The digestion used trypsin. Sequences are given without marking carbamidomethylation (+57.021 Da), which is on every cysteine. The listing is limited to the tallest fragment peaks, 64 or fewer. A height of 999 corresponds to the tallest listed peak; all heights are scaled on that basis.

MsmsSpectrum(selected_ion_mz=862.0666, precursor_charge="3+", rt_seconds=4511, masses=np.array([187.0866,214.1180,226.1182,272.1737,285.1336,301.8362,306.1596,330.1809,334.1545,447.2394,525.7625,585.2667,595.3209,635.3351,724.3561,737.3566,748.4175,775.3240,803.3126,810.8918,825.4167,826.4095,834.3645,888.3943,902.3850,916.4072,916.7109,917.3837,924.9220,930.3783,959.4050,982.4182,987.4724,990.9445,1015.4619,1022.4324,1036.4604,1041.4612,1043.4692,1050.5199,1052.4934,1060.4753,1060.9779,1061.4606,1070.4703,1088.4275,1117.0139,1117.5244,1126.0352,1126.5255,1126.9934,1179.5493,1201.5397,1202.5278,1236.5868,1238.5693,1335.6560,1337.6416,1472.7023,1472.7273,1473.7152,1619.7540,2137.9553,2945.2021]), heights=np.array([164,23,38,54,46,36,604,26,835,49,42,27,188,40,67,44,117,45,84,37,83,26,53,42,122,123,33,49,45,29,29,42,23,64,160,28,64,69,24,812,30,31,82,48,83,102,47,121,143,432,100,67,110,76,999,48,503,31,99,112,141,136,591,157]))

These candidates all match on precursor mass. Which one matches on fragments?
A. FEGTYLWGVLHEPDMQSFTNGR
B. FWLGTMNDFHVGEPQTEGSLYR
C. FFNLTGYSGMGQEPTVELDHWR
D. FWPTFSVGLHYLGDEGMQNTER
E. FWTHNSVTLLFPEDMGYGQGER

Selected: B, FWLGTMNDFHVGEPQTEGSLYR.

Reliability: 99%
Peaks accounted for:
m/z 226.1182: internal-PQ
m/z 285.1336: internal-FH
m/z 306.1596: a2
m/z 334.1545: b2
m/z 447.2394: b3
m/z 525.7625: y9 2+
m/z 595.3209: y5
m/z 724.3561: y6
m/z 825.4167: y7
m/z 916.4072: y16-NH3 2+
m/z 924.9220: y16 2+
m/z 1050.5199: y9
m/z 1060.4753: y19-H2O 2+
m/z 1060.9779: y19-NH3 2+
m/z 1117.0139: y20-H2O 2+
m/z 1117.5244: y20-NH3 2+
m/z 1126.0352: y20 2+
m/z 1179.5493: y10
m/z 1236.5868: y11
m/z 1335.6560: y12
m/z 1472.7023: y13
m/z 1473.7152: y13 isotope
m/z 1619.7540: y14
m/z 2137.9553: y19